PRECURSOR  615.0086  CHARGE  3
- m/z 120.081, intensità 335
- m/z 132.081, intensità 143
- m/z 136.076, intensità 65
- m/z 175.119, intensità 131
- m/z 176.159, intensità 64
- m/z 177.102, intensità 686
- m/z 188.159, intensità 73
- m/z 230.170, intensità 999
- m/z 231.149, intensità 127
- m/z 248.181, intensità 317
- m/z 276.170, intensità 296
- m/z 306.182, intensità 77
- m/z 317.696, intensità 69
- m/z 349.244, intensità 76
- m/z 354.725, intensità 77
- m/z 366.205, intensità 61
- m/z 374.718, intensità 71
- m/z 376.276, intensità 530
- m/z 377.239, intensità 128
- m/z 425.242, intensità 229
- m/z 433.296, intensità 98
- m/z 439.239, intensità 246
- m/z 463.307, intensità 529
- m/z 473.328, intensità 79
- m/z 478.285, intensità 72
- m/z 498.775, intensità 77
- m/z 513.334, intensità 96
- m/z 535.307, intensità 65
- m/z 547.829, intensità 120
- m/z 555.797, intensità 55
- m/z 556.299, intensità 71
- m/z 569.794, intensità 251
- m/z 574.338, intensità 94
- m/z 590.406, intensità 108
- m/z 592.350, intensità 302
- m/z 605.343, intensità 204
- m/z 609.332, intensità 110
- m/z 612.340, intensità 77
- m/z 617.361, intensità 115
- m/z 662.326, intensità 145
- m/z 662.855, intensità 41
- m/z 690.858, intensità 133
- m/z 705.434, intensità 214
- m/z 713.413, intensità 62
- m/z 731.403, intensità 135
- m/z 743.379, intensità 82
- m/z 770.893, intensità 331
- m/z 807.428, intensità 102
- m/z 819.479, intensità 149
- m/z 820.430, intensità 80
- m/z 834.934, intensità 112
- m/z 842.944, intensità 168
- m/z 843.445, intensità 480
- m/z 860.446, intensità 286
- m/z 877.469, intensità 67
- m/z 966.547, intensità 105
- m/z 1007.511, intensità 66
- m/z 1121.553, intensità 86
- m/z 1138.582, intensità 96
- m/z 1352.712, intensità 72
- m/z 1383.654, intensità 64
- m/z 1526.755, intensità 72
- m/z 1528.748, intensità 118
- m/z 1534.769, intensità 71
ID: (tmt)-FTRNEFNLESK(tmt)
P(correct): 0.99
Elemental formula: C77[13C]8H133N19[15N]2O24
Precursor error: -0.1 ppm
Backbone bonds with an ion: 10 of 10
Fragment annotation:
- immonium F, 120.081
- whole tag, 230.170
- b3(2+), 317.696
- a1, 349.244
- b4-NH3(2+), 366.205
- b4(2+), 374.718
- y1, 376.276
- b1, 377.239
- b5(2+), 439.239
- y2, 463.307
- b2, 478.285
- b7(2+), 569.794
- y3-H2O, 574.338
- y3, 592.350
- parent-NH3(3+), 609.332
- b3-NH3, 617.361
- b9(2+), 690.858
- y4, 705.434
- b4-NH3, 731.403
- y5, 819.479
- b5-NH3, 860.446
- b5, 877.469
- y6, 966.547
- b6-NH3, 1007.511
- b7-NH3, 1121.553
- b7, 1138.582

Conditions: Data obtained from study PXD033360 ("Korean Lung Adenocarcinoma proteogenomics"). In terms of species, the sample is from Homo sapiens. Recorded for this sample: material: lung tissue; clinical group: never-smoker lung adenocarcinoma without EGFR or ALK alteration; extract: tryptic peptides, high-pH reversed-phase fraction, global proteome; fraction: 7. The digesting enzyme was trypsin. Acquisition details: instrument Q Exactive, fragmentation HCD.